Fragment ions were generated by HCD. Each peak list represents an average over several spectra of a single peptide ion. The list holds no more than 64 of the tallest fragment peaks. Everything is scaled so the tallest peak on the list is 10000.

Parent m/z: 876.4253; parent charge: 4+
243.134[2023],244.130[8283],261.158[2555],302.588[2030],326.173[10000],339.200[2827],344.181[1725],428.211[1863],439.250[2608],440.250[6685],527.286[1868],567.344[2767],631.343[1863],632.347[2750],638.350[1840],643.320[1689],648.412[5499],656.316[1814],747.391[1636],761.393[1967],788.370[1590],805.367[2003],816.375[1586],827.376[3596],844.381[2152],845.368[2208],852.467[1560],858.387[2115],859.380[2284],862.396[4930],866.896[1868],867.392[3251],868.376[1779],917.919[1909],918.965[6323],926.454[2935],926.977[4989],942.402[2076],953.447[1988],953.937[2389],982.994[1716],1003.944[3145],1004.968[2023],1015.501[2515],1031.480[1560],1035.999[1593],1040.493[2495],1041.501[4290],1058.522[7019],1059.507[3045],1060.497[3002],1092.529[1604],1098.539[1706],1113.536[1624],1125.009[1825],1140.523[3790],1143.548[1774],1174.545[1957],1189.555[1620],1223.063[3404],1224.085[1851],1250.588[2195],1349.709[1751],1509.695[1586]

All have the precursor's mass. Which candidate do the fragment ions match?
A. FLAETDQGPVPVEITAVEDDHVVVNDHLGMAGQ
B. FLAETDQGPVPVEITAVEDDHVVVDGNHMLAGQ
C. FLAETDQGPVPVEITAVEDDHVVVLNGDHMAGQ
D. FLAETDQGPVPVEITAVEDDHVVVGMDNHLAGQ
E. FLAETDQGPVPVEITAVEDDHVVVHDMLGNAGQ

The peptide is FLAETDQGPVPVEITAVEDDHVVVDGNHMLAGQ (B).

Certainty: confident
Marked peaks: b2 (261.16) | PVE internal (326.17) | EIT internal (344.18) | PVEI internal (439.25) | y6 (656.32) | b7-NH3 (788.37) | b7 (805.37) | y8 (827.38) | b8-H2O (844.38) | b8-NH3 (845.37) | y16-H2O(2+) (859.38) | b8 (862.40) | y16(2+) (868.38) | y17(2+) (917.92) | y9 (942.40) | y18(2+) (953.45) | y18(2+) 13C (953.94) | y19(2+) (1003.94) | b10-H2O (1040.49) | y10 (1041.50) | b10 (1058.52) | y20(2+) (1060.50) | y21(2+) (1125.01) | y11 (1140.52) | y22(2+) (1174.55) | y23(2+) (1223.06) | y26(2+) (1349.71)